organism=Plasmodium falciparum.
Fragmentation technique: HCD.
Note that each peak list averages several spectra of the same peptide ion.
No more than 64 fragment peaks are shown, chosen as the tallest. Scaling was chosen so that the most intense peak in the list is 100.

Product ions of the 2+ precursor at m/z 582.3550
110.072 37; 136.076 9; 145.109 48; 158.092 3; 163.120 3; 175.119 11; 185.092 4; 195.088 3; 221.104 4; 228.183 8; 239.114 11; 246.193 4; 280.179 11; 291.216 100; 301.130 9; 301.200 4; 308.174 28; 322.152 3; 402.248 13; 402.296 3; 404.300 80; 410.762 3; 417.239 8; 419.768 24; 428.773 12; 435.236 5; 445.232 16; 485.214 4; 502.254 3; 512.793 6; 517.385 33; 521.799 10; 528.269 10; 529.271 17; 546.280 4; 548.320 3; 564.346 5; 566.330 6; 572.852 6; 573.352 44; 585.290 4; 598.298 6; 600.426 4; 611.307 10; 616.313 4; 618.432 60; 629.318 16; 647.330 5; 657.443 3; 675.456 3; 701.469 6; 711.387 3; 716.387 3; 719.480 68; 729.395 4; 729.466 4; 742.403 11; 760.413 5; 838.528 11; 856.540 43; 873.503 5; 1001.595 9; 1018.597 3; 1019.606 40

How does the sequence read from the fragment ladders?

Taking the precursor at m/z 582.3550 with its charge of 2+, we get a neutral mass of 1162.695 Da.

For the y series, read from the C-terminus and start from water plus a proton (19.018):
y1 291.216: +272.198 = K(+144.10)
y2 404.300: +113.084 = L/I
y3 517.385: +113.085 = L/I
y4 618.432: +101.047 = T
y5 719.480: +101.048 = T
y6 856.540: +137.060 = H
Step from the final y ion to the whole peptide (MH+): 307.16 = Y with the terminal +144.10

Reading the b ions from the N-terminus, with a proton (1.007) as the start:
b1 308.174: +307.167 = Y with the terminal +144.10
b2 445.232: +137.058 = H
b3 546.280: +101.048 = T
b4 647.330: +101.050 = T
b5 760.413: +113.083 = L/I
b6 873.503: +113.090 = L/I
Taking water and the last b ion from MH+ leaves 272.19 = K(+144.10)

[iTRAQ4plex]-YHTTIIK[iTRAQ4plex], calculated mass 1162.695 Da, is the peptide that was matched. The steps do not tell L from I, so the letters chosen there are not shown by the ladders.

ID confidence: 0.99
Fragment ions: 110.07 -> imm. H, 136.08 -> imm. Y, 145.11 -> tag ion, 221.10 -> internal HT-H2O, 239.11 -> internal HT, 280.18 -> a1, 291.22 -> y1, 308.17 -> b1, 404.30 -> y2, 417.24 -> a2, 419.77 -> y6-H2O 2+, 428.77 -> y6 2+, 445.23 -> b2, 517.39 -> y3, 528.27 -> b3-H2O, 546.28 -> b3, 573.35 -> precursor-H2O 2+, 600.43 -> y4-H2O, 618.43 -> y4, 629.32 -> b4-H2O, 647.33 -> b4, 701.47 -> y5-H2O, 719.48 -> y5, 742.40 -> b5-H2O, 760.41 -> b5, 838.53 -> y6-H2O, 856.54 -> y6, 873.50 -> b6